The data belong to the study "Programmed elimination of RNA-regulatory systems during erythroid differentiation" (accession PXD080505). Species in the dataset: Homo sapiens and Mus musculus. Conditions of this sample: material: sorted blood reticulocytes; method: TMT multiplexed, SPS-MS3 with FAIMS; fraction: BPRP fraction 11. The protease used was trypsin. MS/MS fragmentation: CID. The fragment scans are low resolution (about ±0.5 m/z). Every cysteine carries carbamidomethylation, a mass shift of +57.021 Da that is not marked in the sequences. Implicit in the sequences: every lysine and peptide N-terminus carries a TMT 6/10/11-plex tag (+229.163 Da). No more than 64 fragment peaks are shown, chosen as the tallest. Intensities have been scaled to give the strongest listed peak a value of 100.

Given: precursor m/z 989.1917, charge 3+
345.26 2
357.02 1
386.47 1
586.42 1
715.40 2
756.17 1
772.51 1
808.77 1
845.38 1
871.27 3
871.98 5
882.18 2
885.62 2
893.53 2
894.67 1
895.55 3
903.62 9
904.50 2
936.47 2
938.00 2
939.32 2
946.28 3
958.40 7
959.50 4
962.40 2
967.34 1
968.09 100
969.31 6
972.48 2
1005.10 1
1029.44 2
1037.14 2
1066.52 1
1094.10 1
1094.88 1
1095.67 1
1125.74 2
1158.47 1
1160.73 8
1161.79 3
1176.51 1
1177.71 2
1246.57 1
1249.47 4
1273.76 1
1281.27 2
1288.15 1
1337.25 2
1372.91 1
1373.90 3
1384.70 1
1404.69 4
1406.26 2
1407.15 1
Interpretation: DIQEGADMLM(+15.99)VKPGLPYLDMVR (75%); alternatively DIQEGADM(+15.99)LMVKPGLPYLDMVR (20%)
Protein match: Delta-aminolevulinic acid dehydratase (Alad, P10518) | Species: Mus musculus | Measured neutral mass: 2964.553 Da
Labelled peaks (first sequence):
903.62,b12^2
1160.73,y10
958.40,b7
959.50,b7+i
1161.79,y10+i
1037.14,b15^2
939.32,y14^2